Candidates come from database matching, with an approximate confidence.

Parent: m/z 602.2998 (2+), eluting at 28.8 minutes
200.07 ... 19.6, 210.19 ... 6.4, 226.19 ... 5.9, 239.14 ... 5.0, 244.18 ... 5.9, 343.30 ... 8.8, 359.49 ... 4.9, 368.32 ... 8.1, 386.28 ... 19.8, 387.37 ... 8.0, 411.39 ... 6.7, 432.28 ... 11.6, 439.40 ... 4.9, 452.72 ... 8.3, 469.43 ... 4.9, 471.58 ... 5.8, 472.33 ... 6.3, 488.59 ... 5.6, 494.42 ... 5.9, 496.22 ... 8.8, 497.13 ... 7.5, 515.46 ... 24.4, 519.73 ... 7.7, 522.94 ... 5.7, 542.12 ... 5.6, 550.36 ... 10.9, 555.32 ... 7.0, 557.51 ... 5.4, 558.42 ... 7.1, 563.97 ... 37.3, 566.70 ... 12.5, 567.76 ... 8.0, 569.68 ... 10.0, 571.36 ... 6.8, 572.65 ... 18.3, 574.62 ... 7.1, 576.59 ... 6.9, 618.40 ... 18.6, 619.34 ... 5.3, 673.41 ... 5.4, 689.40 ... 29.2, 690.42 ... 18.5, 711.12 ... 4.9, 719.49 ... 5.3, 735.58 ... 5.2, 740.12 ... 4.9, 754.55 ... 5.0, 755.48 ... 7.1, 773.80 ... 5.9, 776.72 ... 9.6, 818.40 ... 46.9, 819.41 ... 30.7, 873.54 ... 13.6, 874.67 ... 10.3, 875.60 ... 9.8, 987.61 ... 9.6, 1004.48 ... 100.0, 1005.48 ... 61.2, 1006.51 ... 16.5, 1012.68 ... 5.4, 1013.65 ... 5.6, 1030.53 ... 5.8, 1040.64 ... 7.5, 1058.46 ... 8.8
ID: AKWEAWNGNK - high
Modified residues: none
Elemental formula: C55H78N16O15
Monoisotopic mass: 1202.5833 Da
Precursor error: +1.5 ppm
Explained intensity: 49%
Bond coverage: 5 of 9
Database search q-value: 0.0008
Residues the ladder does not order: A1-K2, N7-K10
Fragment annotation:
200.07 ... 19.6 "b2", 210.19 ... 6.4 "unassigned", 226.19 ... 5.9 "unassigned", 239.14 ... 5.0 "unassigned", 244.18 ... 5.9 "y2-NH3", 343.30 ... 8.8 "unassigned", 359.49 ... 4.9 "unassigned", 368.32 ... 8.1 "b3-H2O", 386.28 ... 19.8 "b3", 387.37 ... 8.0 "unassigned", 411.39 ... 6.7 "unassigned", 432.28 ... 11.6 "y4", 439.40 ... 4.9 "unassigned", 452.72 ... 8.3 "unassigned", 469.43 ... 4.9 "unassigned", 471.58 ... 5.8 "unassigned", 472.33 ... 6.3 "unassigned", 488.59 ... 5.6 "unassigned", 494.42 ... 5.9 "unassigned", 496.22 ... 8.8 "unassigned", 497.13 ... 7.5 "unassigned", 515.46 ... 24.4 "b4", 519.73 ... 7.7 "unassigned", 522.94 ... 5.7 "unassigned", 542.12 ... 5.6 "unassigned", 550.36 ... 10.9 "unassigned", 555.32 ... 7.0 "unassigned", 557.51 ... 5.4 "unassigned", 558.42 ... 7.1 "unassigned", 563.97 ... 37.3 "unassigned", 566.70 ... 12.5 "unassigned", 567.76 ... 8.0 "unassigned", 569.68 ... 10.0 "unassigned", 571.36 ... 6.8 "unassigned", 572.65 ... 18.3 "unassigned", 574.62 ... 7.1 "unassigned", 576.59 ... 6.9 "unassigned", 618.40 ... 18.6 "y5", 619.34 ... 5.3 "y5 M+1", 673.41 ... 5.4 "unassigned", 689.40 ... 29.2 "y6", 690.42 ... 18.5 "unassigned", 711.12 ... 4.9 "unassigned", 719.49 ... 5.3 "unassigned", 735.58 ... 5.2 "unassigned", 740.12 ... 4.9 "unassigned", 754.55 ... 5.0 "b6-H2O", 755.48 ... 7.1 "b6-NH3", 773.80 ... 5.9 "unassigned", 776.72 ... 9.6 "unassigned", 818.40 ... 46.9 "y7", 819.41 ... 30.7 "y7 M+1", 873.54 ... 13.6 "unassigned", 874.67 ... 10.3 "unassigned", 875.60 ... 9.8 "unassigned", 987.61 ... 9.6 "unassigned", 1004.48 ... 100.0 "y8", 1005.48 ... 61.2 "y8 M+1", 1006.51 ... 16.5 "unassigned", 1012.68 ... 5.4 "unassigned", 1013.65 ... 5.6 "unassigned", 1030.53 ... 5.8 "unassigned", 1040.64 ... 7.5 "unassigned", 1058.46 ... 8.8 "unassigned"

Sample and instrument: The specimen is from Sus scrofa domesticus. Sample details: strain: Pietrain; material: epididymal spermatozoa; health: mature fertile; fraction: gel band 19; extract: SDS extraction, SDS-PAGE in-gel tryptic digest. Proteins were digested with trypsin. The fragmentation method was CID, and the measurements were made on LTQ Orbitrap Velos. Fragment tolerance: 0.5 m/z.